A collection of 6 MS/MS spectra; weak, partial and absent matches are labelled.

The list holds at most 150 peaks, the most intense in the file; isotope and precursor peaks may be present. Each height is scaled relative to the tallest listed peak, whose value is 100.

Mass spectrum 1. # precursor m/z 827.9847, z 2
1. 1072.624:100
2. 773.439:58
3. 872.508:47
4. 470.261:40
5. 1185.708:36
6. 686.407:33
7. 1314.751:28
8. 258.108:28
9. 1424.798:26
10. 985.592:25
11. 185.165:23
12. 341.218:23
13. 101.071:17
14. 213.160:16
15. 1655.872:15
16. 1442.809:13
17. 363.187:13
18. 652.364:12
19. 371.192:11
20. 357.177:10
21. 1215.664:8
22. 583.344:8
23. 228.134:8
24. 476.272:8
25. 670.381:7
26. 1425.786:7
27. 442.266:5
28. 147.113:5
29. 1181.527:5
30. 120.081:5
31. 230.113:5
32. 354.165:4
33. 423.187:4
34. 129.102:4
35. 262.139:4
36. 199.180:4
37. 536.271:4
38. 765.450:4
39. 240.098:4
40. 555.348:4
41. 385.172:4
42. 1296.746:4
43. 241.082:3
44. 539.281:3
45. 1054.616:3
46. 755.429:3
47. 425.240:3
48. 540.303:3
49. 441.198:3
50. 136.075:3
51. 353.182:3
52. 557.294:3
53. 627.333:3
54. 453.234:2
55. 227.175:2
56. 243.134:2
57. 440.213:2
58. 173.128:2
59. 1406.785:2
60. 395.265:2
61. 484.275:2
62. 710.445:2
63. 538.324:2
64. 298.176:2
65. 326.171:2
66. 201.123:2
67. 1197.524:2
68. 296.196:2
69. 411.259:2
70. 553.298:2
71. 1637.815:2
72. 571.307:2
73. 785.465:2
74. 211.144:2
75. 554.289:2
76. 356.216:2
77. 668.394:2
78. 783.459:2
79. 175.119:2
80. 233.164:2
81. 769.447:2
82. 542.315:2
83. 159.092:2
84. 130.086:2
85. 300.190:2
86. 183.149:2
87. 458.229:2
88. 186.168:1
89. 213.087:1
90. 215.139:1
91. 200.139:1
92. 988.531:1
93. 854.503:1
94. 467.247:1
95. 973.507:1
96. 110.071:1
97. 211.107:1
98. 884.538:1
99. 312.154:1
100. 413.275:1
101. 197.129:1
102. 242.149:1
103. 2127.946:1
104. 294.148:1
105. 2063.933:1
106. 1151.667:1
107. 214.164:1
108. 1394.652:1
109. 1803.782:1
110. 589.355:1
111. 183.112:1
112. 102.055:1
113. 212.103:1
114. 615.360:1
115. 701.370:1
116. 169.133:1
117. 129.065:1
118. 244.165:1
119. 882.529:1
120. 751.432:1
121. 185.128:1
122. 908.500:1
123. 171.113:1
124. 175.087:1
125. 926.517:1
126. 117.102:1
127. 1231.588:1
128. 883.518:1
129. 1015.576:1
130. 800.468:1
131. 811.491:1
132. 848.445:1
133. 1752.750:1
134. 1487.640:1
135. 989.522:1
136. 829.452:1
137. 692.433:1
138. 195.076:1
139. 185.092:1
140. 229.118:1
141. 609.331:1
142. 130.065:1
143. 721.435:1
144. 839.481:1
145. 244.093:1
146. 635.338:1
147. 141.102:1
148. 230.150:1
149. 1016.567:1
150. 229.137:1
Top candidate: IVQEISLVSPLITDK
Confidence: 99%
PTMs: none
Elemental formula: C75H131N17O24
Neutral mass: 1653.955 Da
Interpreted peaks: {"101.071": "Imm-Q", "102.055": "Imm-E", "129.102": "y1-H2O", "130.086": "y1-NH3", "147.113": "y1", "173.128": "IS-CO internal", "183.112": "IS-H2O internal", "183.149": "PL-CO internal", "185.092": "SP internal", "185.165": "a2", "186.168": "a2 13C", "197.129": "IT-H2O internal", "199.180": "LI-CO internal", "200.139": "VQ-CO internal", "201.123": "IS internal", "211.144": "PL internal", "213.160": "b2", "214.164": "b2 13C", "215.139": "IT internal", "227.175": "LI internal", "228.134": "VQ internal", "229.137": "VQ internal 13C", "230.113": "QE-CO internal", "240.098": "QE-H2O internal", "243.134": "EI internal", "258.108": "QE internal", "262.139": "y2", "298.176": "SPL internal", "300.190": "SLV internal", "341.218": "b3", "353.182": "QEI-H2O internal", "357.177": "VQE internal", "363.187": "y3", "371.192": "QEI internal", "411.259": "SPLI internal", "413.275": "ISLV internal", "442.266": "a4", "453.234": "b4-NH3", "470.261": "b4", "476.272": "y4", "540.303": "PLITD internal", "555.348": "a5", "583.344": "b5", "589.355": "y5", "652.364": "b6-H2O", "668.394": "y6-H2O", "670.381": "b6", "686.407": "y6", "755.429": "y7-H2O", "765.450": "b7-H2O", "773.439": "y7", "783.459": "b7", "854.503": "y8-H2O", "872.508": "y8", "882.529": "b8", "985.592": "y9", "1054.616": "y10-H2O", "1072.624": "y10", "1185.708": "y11", "1296.746": "y12-H2O", "1314.751": "y12", "1424.798": "y13-H2O", "1442.809": "y13"}

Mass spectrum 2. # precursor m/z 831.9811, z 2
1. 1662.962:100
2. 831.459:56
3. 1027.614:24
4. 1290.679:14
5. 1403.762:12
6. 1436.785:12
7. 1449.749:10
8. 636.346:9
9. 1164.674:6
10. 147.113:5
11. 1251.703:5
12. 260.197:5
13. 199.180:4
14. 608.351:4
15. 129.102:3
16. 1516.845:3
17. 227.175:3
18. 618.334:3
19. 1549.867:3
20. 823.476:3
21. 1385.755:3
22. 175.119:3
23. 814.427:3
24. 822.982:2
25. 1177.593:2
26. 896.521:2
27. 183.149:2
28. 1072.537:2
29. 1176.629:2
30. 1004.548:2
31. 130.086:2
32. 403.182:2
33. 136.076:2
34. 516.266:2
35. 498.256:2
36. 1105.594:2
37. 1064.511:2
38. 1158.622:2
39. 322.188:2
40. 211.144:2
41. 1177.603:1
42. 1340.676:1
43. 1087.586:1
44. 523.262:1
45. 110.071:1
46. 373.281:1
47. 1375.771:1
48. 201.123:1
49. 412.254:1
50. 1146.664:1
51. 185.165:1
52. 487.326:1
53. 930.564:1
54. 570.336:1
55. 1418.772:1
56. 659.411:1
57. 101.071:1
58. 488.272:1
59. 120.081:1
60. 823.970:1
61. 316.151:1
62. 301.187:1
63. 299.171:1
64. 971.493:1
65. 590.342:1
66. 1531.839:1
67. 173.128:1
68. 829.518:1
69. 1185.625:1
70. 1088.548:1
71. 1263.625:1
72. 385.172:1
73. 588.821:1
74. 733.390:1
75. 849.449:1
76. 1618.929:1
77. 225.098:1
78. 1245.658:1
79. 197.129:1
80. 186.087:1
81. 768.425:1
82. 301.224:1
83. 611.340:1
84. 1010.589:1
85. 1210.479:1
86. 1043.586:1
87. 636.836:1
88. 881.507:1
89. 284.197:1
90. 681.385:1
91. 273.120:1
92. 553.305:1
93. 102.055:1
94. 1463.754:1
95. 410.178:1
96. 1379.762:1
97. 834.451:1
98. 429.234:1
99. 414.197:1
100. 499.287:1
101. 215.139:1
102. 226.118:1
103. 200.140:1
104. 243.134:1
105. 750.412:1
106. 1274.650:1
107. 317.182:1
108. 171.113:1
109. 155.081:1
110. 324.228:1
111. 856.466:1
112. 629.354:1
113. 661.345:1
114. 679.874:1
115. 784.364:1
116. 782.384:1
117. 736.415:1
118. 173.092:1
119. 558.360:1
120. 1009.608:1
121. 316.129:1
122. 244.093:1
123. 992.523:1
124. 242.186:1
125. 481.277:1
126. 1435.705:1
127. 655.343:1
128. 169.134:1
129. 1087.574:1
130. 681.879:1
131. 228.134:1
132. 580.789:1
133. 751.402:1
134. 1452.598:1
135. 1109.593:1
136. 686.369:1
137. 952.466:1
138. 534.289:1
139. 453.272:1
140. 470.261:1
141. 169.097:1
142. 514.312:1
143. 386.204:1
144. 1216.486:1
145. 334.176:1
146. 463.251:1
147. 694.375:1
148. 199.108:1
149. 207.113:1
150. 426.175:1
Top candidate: LIGQSHPTGLTANLLK
Confidence: 99%
PTMs: none
Elemental formula: C74H127N21O22
Neutral mass: 1661.948 Da
Interpreted peaks: {"101.071": "Imm-Q", "110.071": "Imm-H", "129.102": "y1-H2O", "130.086": "y1-NH3", "147.113": "y1", "155.081": "TA-H2O internal", "171.113": "IG internal", "173.092": "TA internal", "186.087": "GQ internal", "197.129": "LT-H2O internal", "199.108": "PT internal", "199.180": "a2", "200.140": "NL-CO internal", "215.139": "LT internal", "225.098": "SH internal", "227.175": "b2", "228.134": "NL internal", "242.186": "y2-H2O", "260.197": "y2", "273.120": "GQS internal", "284.197": "b3", "299.171": "IGQ internal", "373.281": "y3", "386.204": "IGQS internal", "410.178": "GQSH internal", "412.254": "b4", "470.261": "PTGLT internal", "481.277": "b5-H2O", "487.326": "y4", "499.287": "b5", "514.312": "y10++", "553.305": "b11++", "558.360": "y5", "588.821": "b12++", "608.351": "a6", "618.334": "b6-H2O", "636.346": "b6", "636.836": "b13-H2O++", "659.411": "y6", "681.385": "y13-H2O++", "750.412": "b15-NH3++", "822.982": "prec-H2O++", "829.518": "y8", "834.451": "b8", "930.564": "y9", "1004.548": "b10", "1009.608": "y10-H2O", "1010.589": "y10-NH3", "1027.614": "y10", "1087.586": "b11-H2O", "1105.594": "b11", "1146.664": "y11-H2O", "1158.622": "b12-H2O", "1164.674": "y11", "1176.629": "b12", "1251.703": "y12", "1290.679": "b13", "1375.771": "a14", "1379.762": "y13", "1385.755": "b14-H2O", "1403.762": "b14", "1418.772": "y14-H2O", "1436.785": "y14", "1516.845": "b15", "1549.867": "y15", "1662.962": "prec"}

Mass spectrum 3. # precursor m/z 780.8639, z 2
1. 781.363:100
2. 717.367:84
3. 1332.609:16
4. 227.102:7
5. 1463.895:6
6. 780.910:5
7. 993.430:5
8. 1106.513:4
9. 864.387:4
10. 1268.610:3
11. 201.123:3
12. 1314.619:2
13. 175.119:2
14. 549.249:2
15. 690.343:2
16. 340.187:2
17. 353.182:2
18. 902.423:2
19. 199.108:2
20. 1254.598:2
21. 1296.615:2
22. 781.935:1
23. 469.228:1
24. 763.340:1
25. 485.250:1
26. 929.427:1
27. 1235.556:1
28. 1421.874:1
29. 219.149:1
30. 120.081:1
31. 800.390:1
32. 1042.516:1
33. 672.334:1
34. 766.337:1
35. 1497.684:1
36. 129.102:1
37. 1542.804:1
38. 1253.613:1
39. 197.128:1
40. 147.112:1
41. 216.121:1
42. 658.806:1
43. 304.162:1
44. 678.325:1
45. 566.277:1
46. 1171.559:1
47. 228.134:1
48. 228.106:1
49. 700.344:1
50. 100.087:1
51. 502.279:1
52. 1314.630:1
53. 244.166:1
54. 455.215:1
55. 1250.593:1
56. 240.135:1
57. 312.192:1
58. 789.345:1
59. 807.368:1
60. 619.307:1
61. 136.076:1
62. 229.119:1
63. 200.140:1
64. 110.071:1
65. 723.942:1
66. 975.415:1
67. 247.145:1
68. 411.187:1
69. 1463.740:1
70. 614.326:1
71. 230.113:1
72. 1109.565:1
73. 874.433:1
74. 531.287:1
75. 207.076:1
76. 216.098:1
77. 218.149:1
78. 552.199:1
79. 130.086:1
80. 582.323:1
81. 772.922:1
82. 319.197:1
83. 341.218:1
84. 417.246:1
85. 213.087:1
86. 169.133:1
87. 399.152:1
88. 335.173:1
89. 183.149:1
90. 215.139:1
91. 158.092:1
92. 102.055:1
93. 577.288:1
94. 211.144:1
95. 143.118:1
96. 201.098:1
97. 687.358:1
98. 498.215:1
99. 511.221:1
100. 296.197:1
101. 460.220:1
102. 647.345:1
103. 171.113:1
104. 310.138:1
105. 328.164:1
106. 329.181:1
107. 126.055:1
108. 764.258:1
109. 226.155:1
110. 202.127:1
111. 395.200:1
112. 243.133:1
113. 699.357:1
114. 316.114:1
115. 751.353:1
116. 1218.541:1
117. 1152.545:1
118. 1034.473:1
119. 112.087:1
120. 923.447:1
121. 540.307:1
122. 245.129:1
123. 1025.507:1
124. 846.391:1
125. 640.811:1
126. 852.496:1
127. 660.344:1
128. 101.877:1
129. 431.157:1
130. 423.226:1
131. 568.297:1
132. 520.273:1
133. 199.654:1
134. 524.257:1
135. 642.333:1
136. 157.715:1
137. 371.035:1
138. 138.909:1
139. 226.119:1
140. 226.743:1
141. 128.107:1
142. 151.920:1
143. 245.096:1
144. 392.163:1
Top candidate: DIPEIEGEM(+15.99)NLER
Confidence: 99%
PTMs: oxidation on M9
Elemental formula: C64H105N17O26S
Neutral mass: 1559.713 Da
Interpreted peaks: {"102.055": "Imm-E", "112.087": "Imm-R-NH3", "158.092": "y1-NH3", "175.119": "y1", "201.123": "a2", "202.127": "a2 13C", "229.119": "b2", "304.162": "y2", "316.114": "EGE internal", "340.187": "IPE internal", "417.246": "y3", "455.215": "b4", "469.228": "PEIE internal", "531.287": "y4", "568.297": "b5", "614.326": "y5-CH4SO", "678.325": "y5", "800.390": "y7-CH4SO", "807.368": "y6", "864.387": "y7", "929.427": "y8-CH4SO", "975.415": "y8-H2O", "993.430": "y8", "1042.516": "y9-CH4SO", "1106.513": "y9", "1171.559": "y10-CH4SO", "1235.556": "y10", "1268.610": "y11-CH4SO", "1332.609": "y11"}

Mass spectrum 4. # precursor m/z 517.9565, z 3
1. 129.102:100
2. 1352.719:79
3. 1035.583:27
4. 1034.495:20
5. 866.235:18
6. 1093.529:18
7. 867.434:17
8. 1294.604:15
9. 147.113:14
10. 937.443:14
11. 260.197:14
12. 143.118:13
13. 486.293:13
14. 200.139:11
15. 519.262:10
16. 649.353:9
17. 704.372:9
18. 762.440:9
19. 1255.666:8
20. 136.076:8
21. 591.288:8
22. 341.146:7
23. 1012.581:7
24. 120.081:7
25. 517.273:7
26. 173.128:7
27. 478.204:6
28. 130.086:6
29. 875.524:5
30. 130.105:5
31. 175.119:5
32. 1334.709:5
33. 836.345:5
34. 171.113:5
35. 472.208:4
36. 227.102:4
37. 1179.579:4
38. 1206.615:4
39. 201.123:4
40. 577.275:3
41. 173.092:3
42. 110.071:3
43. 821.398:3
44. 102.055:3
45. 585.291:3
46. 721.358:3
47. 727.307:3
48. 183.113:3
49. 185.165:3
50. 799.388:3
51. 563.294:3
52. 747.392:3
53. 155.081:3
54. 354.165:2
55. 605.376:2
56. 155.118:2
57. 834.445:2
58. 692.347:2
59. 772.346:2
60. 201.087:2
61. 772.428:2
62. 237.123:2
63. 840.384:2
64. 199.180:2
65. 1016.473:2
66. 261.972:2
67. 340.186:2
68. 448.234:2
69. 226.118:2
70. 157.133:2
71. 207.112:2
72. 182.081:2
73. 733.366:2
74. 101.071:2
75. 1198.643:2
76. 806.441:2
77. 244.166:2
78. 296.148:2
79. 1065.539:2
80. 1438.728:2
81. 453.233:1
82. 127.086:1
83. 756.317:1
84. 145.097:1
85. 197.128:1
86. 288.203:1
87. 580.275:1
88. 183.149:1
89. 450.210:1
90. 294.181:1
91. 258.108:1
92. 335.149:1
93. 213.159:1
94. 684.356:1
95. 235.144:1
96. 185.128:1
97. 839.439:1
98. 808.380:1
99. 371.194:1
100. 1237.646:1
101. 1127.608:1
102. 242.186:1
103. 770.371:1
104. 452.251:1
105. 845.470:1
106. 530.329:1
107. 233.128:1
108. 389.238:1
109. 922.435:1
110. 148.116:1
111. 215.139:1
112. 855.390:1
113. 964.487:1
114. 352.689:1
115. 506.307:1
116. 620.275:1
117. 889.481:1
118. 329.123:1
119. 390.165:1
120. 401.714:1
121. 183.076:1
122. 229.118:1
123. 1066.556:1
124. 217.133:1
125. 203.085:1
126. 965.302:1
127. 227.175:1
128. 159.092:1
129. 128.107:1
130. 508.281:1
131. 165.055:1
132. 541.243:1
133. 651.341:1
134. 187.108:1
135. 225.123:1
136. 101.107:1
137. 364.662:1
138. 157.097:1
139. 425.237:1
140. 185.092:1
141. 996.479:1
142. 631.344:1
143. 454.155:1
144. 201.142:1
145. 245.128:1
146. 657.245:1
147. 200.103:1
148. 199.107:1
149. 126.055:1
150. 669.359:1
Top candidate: AKPGADHLLYPEIK
Confidence: 99%
PTMs: none
Elemental formula: C72H114N18O20
Neutral mass: 1550.848 Da
Interpreted peaks: {"101.107": "Imm-K", "102.055": "Imm-E", "110.071": "Imm-H", "129.102": "y1-H2O", "130.086": "y1-NH3", "130.105": "y1-H2O 13C", "136.076": "Imm-Y", "147.113": "y1", "148.116": "y1 13C", "183.113": "b2-NH3", "200.139": "b2", "201.142": "b2 13C", "226.118": "PGA internal", "242.186": "y2-H2O", "260.197": "y2", "340.186": "PEI internal", "341.146": "PGAD internal", "389.238": "y3", "390.165": "YPE internal", "452.251": "b9++", "478.204": "PGADH internal", "486.293": "y4", "591.288": "PGADHL internal", "631.344": "y5-H2O", "649.353": "y5", "762.440": "y6", "875.524": "y7", "1012.581": "y8", "1127.608": "y9", "1198.643": "y10", "1237.646": "y11-H2O", "1255.666": "y11", "1334.709": "y12-H2O", "1352.719": "y12"}

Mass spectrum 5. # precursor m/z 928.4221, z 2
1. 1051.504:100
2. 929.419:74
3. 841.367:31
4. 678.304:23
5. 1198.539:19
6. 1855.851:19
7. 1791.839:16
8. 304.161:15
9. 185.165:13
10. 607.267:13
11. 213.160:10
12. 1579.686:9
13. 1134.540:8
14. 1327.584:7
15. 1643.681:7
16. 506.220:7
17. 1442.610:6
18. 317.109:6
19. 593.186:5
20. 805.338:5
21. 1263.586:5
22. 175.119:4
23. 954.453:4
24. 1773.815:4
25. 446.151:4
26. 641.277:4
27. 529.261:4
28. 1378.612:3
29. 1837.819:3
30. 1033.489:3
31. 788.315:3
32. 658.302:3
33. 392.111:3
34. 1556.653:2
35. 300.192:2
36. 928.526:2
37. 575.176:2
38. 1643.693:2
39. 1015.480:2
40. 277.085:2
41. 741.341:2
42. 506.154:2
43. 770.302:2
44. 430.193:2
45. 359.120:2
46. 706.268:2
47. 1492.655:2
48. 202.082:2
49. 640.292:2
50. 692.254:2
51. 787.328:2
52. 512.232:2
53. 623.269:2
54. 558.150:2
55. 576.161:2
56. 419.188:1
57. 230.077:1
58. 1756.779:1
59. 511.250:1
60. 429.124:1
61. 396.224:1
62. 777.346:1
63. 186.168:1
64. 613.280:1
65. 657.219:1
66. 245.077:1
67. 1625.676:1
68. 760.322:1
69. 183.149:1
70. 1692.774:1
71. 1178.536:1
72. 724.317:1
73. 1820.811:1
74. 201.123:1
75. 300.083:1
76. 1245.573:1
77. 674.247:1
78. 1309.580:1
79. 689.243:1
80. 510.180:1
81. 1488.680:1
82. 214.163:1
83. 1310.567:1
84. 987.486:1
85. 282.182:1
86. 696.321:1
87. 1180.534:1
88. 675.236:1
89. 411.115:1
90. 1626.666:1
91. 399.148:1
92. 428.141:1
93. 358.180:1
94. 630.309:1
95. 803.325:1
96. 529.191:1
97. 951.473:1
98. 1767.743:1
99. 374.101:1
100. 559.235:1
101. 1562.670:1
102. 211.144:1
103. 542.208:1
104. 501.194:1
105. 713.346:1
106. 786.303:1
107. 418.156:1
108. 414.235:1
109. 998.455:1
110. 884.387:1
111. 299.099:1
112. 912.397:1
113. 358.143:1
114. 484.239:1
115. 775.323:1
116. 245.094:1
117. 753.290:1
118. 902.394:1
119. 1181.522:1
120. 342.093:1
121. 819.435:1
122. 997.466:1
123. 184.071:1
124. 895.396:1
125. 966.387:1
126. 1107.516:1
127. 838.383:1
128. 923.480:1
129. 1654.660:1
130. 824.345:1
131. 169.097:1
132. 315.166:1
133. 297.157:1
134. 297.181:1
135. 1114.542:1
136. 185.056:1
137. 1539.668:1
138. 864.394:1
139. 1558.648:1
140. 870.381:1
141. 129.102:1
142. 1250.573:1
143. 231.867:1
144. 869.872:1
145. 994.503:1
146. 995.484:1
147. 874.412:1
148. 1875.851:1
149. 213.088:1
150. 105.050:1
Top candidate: VLSNDEM(+15.99)PIYATSDER
Confidence: 99%
PTMs: oxidation on M7
Elemental formula: C77H122N20O31S
Neutral mass: 1854.830 Da
Interpreted peaks: {"175.119": "y1", "183.149": "PI-CO internal", "184.071": "SN-H2O internal", "185.165": "a2", "186.168": "a2 13C", "201.123": "LS internal", "202.082": "SN internal", "211.144": "PI internal", "213.160": "b2", "214.163": "b2 13C", "230.077": "ND internal", "245.077": "DE internal", "245.094": "M(+15.99)P internal", "277.085": "EM(+15.99) internal", "282.182": "b3-H2O", "297.157": "LSN-H2O internal", "299.099": "SND-H2O internal", "300.192": "b3", "304.161": "y2", "315.166": "LSN internal", "317.109": "SND internal", "358.180": "M(+15.99)PI internal", "359.120": "NDE internal", "374.101": "DEM(+15.99)-H2O internal", "392.111": "DEM(+15.99) internal", "396.224": "b4-H2O", "414.235": "b4", "419.188": "y3", "430.193": "LSND internal", "446.151": "SNDE internal", "506.154": "NDEM(+15.99) internal", "506.220": "y4", "511.250": "b5-H2O", "512.232": "b5-NH3", "529.261": "b5", "607.267": "y5", "630.309": "a6", "640.292": "b6-H2O", "641.277": "b6-NH3", "658.302": "b6", "678.304": "y6", "741.341": "b7-CH4SO", "777.346": "a7", "787.328": "b7-H2O", "788.315": "b7-NH3", "805.338": "b7", "824.345": "y7-NH3", "841.367": "y7", "884.387": "b8-H2O", "902.394": "b8", "951.473": "b9-CH4SO", "954.453": "y8", "987.486": "a9", "997.466": "b9-H2O", "998.455": "b9-NH3", "1015.480": "b9", "1033.489": "y9-H2O", "1051.504": "y9", "1114.542": "b10-CH4SO", "1134.540": "y10-CH4SO", "1178.536": "b10", "1180.534": "y10-H2O", "1181.522": "y10-NH3", "1198.539": "y10", "1263.586": "y11-CH4SO", "1309.580": "y11-H2O", "1310.567": "y11-NH3", "1327.584": "y11", "1378.612": "y12-CH4SO", "1442.610": "y12", "1488.680": "b14-CH4SO", "1492.655": "y13-CH4SO", "1556.653": "y13", "1579.686": "y14-CH4SO", "1625.676": "y14-H2O", "1626.666": "y14-H2O 13C", "1643.681": "y14", "1692.774": "y15-CH4SO", "1756.779": "y15"}

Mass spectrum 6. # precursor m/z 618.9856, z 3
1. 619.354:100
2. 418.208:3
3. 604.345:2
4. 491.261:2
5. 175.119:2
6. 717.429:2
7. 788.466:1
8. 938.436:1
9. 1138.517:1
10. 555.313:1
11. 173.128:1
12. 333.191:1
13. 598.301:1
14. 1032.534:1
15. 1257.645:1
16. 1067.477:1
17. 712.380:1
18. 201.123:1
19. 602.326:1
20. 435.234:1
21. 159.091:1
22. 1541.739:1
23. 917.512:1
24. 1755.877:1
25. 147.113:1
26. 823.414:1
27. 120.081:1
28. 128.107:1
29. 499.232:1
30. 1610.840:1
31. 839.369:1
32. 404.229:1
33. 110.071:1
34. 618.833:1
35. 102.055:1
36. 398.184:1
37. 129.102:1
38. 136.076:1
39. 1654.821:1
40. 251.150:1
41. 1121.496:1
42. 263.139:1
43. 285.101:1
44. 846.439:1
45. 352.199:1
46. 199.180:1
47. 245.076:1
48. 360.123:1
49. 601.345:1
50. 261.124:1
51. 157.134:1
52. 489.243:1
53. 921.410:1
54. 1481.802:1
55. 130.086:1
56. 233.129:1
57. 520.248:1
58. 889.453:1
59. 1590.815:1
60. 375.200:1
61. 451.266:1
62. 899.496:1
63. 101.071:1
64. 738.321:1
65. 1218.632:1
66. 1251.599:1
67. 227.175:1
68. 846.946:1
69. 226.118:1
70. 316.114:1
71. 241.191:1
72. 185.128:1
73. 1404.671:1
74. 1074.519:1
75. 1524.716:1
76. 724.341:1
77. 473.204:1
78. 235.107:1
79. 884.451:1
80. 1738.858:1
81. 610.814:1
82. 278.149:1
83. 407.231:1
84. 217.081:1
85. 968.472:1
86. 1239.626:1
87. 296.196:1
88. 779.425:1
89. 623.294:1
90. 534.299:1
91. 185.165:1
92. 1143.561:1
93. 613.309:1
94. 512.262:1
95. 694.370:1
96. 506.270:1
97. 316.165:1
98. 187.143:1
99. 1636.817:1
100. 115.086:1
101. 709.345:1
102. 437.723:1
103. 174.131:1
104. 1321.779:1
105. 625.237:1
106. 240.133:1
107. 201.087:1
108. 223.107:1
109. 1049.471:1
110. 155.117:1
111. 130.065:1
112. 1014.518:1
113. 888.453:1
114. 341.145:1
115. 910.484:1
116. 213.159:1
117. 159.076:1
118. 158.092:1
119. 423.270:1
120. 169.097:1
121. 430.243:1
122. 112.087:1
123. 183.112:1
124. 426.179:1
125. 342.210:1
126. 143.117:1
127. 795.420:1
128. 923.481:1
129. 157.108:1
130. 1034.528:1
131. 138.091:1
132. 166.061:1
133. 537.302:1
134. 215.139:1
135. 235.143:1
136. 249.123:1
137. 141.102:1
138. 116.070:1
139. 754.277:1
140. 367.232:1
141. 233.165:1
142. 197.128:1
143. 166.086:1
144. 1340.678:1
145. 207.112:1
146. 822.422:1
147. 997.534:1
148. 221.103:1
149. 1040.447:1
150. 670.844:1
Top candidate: VTIHM(+15.99)PQDEALISAWK
Confidence: 50%
Other contenders: VTIHM(+15.99)PQDEALLSAWK (50%)
These differ only by I and L, which have the same mass.
Neutral mass: 1853.935 Da
Interpreted peaks for the first candidate: {"101.071": "Imm-Q", "102.055": "Imm-E", "110.071": "Imm-H", "129.102": "y1-H2O", "130.086": "y1-NH3", "147.113": "y1", "157.134": "AL-CO internal", "159.076": "SA internal", "159.091": "Imm-W", "173.128": "a2", "174.131": "a2 13C", "183.112": "b2-H2O", "185.128": "AL internal", "187.143": "TI-CO internal", "197.128": "TI-H2O internal", "199.180": "LI-CO internal", "201.087": "EA internal", "201.123": "b2", "215.139": "TI internal", "217.081": "DE-CO internal", "226.118": "PQ internal", "227.175": "LI internal", "245.076": "DE internal", "251.150": "IH internal", "285.101": "HM(+15.99) internal", "296.196": "b3-H2O", "316.114": "DEA internal", "316.165": "y2-NH3", "333.191": "y2", "341.145": "PQD internal", "352.199": "TIH internal", "398.184": "IHM(+15.99) internal", "404.229": "y3", "423.270": "a4", "451.266": "b4", "491.261": "y4", "499.232": "TIHM(+15.99) internal", "534.299": "b5-CH4SO", "598.301": "b5", "604.345": "y5", "613.309": "prec-NH3+++", "717.429": "y6", "788.466": "y7", "795.420": "a7", "823.414": "b7", "899.496": "y8-H2O", "917.512": "y8", "921.410": "b8-NH3", "938.436": "b8", "1014.518": "y9-H2O", "1032.534": "y9", "1049.471": "b9-H2O", "1067.477": "b9", "1074.519": "b10-CH4SO", "1121.496": "b10-NH3", "1138.517": "b10", "1143.561": "y10-NH3", "1239.626": "y11-H2O", "1251.599": "b11", "1257.645": "y11", "1340.678": "y12-CH4SO", "1404.671": "y12", "1524.716": "y13-NH3", "1541.739": "y13", "1590.815": "y14-CH4SO", "1636.817": "y14-H2O", "1654.821": "y14", "1738.858": "y15-NH3", "1755.877": "y15"}

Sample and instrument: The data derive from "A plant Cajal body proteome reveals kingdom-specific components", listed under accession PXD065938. Taxon: Nicotiana benthamiana. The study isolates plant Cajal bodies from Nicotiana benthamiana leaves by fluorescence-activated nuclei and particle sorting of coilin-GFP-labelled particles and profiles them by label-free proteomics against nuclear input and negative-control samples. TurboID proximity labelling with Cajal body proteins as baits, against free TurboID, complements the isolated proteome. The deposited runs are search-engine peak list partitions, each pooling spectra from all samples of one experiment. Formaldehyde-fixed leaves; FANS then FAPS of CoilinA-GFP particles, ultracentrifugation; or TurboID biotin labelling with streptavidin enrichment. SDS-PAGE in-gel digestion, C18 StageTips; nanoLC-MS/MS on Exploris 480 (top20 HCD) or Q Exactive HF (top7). The digesting enzyme was trypsin. Multiply charged fragments may be listed at their singly charged m/z, since the data were charge-deconvoluted.